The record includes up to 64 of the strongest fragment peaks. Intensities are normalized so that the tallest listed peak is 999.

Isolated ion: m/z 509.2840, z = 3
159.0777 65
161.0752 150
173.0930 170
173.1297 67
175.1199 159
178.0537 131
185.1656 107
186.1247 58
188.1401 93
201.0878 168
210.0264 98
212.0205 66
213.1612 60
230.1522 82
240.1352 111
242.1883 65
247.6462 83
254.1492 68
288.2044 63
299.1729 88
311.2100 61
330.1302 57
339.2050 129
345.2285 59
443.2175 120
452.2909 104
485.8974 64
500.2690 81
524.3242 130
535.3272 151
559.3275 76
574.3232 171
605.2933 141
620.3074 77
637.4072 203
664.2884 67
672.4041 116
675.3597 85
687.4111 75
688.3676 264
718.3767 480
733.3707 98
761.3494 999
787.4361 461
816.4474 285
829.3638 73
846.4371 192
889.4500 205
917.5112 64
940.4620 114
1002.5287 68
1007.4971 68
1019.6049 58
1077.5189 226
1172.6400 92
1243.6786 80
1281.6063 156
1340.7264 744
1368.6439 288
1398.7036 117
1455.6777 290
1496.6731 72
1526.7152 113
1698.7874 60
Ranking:
- K[Carbamidomethyl]PAAVLKPSDWEK 0.55
- [Carbamidomethyl]-KPAAVLKPSDWEK 0.35
From protein: 5'-3' exoribonuclease 2 (XRN2, Q9H0D6); Residues: 776-788; Measured neutral mass: 1524.830 Da
Fragment assignments under the best match: 761.3494 [y6]; 1340.7264 [y12]; 889.4500 [y7]; 637.4072 [b6]; 524.3242 [b5]; 339.2050 [PAAV internal]; 240.1352 [PAA internal]; 452.2909 [PAAVL internal]; 1172.6400 [y10]; 1243.6786 [y11]; 254.1492 [b5-NH3 2+]; 1002.5287 [y8]; 664.2884 [y5]

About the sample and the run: Sample organism: Homo sapiens. Digest: trypsin. For these measurements the instrument was Orbitrap Exploris 480. Fragments with a clear isotope pattern were recalculated as singly charged ions.